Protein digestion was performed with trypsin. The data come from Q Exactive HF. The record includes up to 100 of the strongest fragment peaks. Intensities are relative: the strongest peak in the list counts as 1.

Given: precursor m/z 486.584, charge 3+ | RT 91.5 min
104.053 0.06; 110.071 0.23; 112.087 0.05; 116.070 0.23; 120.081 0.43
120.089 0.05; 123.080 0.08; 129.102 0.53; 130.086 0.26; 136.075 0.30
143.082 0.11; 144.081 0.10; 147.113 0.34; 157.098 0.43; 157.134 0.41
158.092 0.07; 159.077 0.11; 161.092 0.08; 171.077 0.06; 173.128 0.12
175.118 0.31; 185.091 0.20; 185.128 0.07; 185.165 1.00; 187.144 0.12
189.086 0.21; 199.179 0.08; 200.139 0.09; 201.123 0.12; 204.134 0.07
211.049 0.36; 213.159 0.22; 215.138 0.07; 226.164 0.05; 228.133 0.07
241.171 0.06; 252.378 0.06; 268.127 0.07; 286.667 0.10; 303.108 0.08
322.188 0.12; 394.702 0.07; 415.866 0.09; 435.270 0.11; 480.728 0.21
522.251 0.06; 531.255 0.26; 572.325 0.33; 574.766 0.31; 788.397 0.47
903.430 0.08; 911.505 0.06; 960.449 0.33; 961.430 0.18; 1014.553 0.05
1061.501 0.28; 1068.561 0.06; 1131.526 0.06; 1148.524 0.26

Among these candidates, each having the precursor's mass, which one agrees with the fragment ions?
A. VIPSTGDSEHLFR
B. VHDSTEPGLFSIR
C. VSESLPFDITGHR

A. b and y ions that find a matching peak: 15 for A, 1 for B and 1 for C.

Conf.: 99%
Peak assignments: 175.12 [y1 +R], 322.19 [y2 +F], 435.27 [y3 +L], 572.33 [y4 +H], 286.67 [y4++], 788.40 [y6 +SE], 394.70 [y6++], 903.43 [y7 +D], 960.45 [y8 +G], 480.73 [y8++], 1061.50 [y9 +T], 531.26 [y9++], 1148.52 [y10 +S], 574.77 [y10++], 415.87 [y11+++ +P], 213.16 [b2 +VI], 158.09 [y1-NH3], 522.25 [y9-H2O++], 185.17 [a2], 157.10 [int. PS-CO], 159.08 [int. TG], 161.09 [int. ST-CO], 171.08 [int. ST-H2O], 185.09 [int. PS], 189.09 [int. ST], 110.07 [imm(H)], 112.09 [imm(R-NH3)], 120.08 [imm(F)]